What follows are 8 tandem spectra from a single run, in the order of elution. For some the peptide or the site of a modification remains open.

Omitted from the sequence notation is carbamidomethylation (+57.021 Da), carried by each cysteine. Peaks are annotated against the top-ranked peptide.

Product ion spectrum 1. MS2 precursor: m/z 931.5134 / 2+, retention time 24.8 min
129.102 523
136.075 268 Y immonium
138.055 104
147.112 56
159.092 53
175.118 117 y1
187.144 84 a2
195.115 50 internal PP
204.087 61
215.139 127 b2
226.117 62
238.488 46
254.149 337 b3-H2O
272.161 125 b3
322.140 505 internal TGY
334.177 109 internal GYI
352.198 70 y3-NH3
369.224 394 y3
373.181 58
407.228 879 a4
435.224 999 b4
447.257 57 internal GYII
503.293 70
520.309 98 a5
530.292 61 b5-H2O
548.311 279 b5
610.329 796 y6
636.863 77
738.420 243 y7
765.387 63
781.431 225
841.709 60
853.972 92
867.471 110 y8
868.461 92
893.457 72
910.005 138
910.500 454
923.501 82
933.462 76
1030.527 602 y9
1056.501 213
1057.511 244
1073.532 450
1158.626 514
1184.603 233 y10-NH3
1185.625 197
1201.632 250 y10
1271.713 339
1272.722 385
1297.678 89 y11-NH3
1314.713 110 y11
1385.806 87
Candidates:
#1 ITGYIIK[Carbamyl]YEKPGSPPR (80%)
#2 ITGYIIKYEK[Carbamyl]PGSPPR (20%)

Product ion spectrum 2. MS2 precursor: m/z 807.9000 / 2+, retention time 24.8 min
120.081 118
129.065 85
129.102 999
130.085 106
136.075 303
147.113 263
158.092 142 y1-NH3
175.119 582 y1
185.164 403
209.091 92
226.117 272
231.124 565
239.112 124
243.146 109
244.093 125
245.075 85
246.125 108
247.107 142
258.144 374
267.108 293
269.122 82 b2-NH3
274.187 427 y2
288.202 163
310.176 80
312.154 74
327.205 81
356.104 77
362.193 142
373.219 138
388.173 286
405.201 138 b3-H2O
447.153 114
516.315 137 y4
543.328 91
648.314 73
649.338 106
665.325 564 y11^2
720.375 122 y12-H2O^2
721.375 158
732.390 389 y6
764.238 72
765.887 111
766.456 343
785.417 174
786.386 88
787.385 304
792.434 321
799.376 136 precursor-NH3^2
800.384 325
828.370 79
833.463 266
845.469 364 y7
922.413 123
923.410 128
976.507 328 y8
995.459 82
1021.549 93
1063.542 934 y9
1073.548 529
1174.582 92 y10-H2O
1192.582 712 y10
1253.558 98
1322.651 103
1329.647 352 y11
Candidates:
#1 [Carbamyl]-NKHESMISELEVR (99%)

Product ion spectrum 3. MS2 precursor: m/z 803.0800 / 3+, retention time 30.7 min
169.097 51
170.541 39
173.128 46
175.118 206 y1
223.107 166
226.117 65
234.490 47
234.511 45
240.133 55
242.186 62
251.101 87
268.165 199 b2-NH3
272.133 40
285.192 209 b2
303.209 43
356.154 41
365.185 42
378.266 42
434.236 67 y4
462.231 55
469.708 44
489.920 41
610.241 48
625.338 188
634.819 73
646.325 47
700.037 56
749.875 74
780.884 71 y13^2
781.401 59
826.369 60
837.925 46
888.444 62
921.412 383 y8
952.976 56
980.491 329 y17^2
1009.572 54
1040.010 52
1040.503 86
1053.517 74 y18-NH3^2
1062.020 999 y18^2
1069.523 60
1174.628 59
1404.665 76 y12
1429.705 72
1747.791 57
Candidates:
#1 [Carbamyl]-LKYGQTIRPICLPCTEGTTR (90%)

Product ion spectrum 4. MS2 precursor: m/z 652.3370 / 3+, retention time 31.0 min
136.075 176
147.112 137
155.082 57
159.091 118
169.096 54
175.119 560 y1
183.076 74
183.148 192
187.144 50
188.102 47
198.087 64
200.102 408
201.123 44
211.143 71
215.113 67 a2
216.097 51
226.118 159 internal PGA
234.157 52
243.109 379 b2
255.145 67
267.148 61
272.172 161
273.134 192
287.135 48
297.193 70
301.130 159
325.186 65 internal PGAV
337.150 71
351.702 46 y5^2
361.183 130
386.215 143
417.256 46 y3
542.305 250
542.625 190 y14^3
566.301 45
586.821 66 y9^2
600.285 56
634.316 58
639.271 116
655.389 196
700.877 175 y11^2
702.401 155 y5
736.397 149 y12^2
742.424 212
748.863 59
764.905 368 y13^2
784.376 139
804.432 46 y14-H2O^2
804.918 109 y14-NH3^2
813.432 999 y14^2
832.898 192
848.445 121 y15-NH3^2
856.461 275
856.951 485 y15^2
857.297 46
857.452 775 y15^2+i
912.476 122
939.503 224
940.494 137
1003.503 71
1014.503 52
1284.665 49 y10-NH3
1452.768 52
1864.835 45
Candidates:
#1 [Carbamyl]-AQSPGAVEEILDRENKR (99%)

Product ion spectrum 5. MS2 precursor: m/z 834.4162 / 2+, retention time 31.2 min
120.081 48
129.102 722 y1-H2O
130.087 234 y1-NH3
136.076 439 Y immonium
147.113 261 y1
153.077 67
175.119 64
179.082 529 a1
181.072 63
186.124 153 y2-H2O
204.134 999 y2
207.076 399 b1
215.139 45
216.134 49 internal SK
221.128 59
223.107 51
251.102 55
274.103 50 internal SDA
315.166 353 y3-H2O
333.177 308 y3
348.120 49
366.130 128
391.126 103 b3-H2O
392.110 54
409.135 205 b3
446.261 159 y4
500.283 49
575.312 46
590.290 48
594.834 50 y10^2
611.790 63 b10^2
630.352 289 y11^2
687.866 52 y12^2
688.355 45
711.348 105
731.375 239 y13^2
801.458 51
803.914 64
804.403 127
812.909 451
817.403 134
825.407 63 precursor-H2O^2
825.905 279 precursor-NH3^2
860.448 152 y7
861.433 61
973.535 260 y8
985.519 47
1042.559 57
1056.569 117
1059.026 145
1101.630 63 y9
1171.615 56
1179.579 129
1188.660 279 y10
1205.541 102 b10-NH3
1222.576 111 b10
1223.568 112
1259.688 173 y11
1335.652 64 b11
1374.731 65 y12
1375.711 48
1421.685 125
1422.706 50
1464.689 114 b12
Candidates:
#1 [Carbamyl]-YSDASKLREEIEGK (99%)

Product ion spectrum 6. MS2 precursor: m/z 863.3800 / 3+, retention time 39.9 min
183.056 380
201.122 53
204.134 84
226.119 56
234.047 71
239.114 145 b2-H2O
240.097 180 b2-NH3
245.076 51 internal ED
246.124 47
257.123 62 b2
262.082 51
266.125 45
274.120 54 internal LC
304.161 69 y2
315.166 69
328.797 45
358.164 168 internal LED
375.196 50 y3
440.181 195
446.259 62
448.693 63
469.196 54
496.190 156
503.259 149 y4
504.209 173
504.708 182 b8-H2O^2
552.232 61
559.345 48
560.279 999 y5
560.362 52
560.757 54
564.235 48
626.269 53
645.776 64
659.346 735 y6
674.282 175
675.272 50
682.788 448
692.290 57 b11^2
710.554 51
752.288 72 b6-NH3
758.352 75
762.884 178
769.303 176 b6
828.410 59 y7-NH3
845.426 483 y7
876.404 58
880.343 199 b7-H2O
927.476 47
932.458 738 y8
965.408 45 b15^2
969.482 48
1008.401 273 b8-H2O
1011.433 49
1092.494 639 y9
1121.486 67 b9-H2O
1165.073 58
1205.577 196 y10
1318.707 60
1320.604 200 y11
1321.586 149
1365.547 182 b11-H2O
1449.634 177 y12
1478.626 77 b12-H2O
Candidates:
#1 QQNTCHQ[Deamidated]QLEDLCSWVGQAER (50%)
#2 QQNTCHQQ[Deamidated]LEDLCSWVGQAER (45%)
#3 QQN[Deamidated]TCHQQLEDLCSWVGQAER (5%)

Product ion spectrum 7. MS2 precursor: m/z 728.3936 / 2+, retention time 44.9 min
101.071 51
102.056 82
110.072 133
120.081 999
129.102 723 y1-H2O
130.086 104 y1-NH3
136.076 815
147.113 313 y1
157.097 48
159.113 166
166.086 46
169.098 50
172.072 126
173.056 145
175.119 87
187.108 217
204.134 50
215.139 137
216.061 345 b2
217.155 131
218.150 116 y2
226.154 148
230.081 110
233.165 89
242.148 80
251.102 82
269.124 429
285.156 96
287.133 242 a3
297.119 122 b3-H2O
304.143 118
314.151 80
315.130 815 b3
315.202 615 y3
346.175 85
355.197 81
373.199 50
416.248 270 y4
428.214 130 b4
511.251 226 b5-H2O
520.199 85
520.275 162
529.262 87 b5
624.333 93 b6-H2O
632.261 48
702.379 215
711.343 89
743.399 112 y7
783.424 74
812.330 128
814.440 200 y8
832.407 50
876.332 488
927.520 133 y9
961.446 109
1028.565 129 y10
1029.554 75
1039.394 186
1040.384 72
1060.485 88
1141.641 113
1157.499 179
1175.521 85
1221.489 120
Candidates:
#1 [Carbamyl]-DGVLTLANNVTPAK (99%)

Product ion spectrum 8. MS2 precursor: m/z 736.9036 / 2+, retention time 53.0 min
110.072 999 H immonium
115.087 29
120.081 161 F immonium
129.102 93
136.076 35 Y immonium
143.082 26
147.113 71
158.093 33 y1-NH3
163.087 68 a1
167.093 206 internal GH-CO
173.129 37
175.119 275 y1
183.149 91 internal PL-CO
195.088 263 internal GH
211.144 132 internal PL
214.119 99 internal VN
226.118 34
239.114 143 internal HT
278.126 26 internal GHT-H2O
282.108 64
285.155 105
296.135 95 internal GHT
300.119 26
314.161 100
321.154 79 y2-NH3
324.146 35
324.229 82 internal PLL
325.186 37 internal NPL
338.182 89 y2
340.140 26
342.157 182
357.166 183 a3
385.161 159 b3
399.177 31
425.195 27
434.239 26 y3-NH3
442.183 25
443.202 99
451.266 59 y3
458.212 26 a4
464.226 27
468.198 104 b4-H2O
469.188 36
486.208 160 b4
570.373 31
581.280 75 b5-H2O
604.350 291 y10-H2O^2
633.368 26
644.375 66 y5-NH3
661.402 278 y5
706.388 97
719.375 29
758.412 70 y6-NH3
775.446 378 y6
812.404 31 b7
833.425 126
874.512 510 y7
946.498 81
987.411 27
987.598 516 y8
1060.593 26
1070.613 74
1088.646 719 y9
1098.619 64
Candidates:
#1 [Carbamyl]-FGHTLVNPLLYR (99%)

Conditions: Organism: Homo sapiens. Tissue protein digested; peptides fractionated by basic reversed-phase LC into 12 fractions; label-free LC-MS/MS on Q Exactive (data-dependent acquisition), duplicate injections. The sample: material: lung tissue; clinical group: lung squamous cell carcinoma tumor; method: label-free LC-MS/MS, Q Exactive, basic reversed-phase fractionation; fraction: bRPLC fraction 06. Digestion: trypsin. Which fragmentation method? HCD.